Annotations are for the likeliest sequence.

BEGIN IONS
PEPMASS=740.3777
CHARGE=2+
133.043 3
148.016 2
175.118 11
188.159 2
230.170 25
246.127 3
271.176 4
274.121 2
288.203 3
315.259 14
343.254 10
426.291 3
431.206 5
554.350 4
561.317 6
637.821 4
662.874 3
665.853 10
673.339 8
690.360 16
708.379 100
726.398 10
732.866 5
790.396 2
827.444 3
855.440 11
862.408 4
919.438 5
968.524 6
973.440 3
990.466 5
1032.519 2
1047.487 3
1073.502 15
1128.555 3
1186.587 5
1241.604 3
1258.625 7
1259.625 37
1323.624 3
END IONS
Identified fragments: 175.118 y1 +R, 288.203 y2 +L, 561.317 y4 +IC(cam), 690.360 y5 +E, 862.408 y7 +GD, 990.466 y8 +Q, 343.254 b1 +(tmt)-L, 790.396 b5, 919.438 b6 +E, 1032.519 b7 +I, 271.176 y2-NH3, 431.206 y3-NH3, 673.339 y5-NH3, 973.440 y8-NH3, 1073.502 y9-CH4SO, 426.291 b2-CH4SO, 554.350 b3-CH4SO, 726.398 b5-CH4SO, 855.440 b6-CH4SO, 968.524 b7-CH4SO, 1128.555 b8-CH4SO, 315.259 a1, 708.379 precursor-CH4SO^2+, 133.043 C(cam) immonium, 230.170 cleaved tag
Proposed peptide: (tmt)-LM(ox)QGDEIC(cam)LR - 99%
Calculated monoisotopic mass: 1478.7424 Da | Precursor mass error: -1.1 ppm | Share of listed intensity explained: 75% | Backbone bonds with an ion: 8 of 9 | From protein: Regulator of nonsense transcripts 1 (Upf1, Q9EPU0) | Protein's organism: Mus musculus | Measured neutral mass: 1478.741 Da

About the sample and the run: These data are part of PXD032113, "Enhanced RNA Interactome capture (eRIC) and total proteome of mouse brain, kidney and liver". Taxonomy: Mus musculus. Conditions of this sample: strain: C57BL/6J; genotype: wild type. The digesting enzyme was trypsin. Instrument | Orbitrap Fusion Lumos.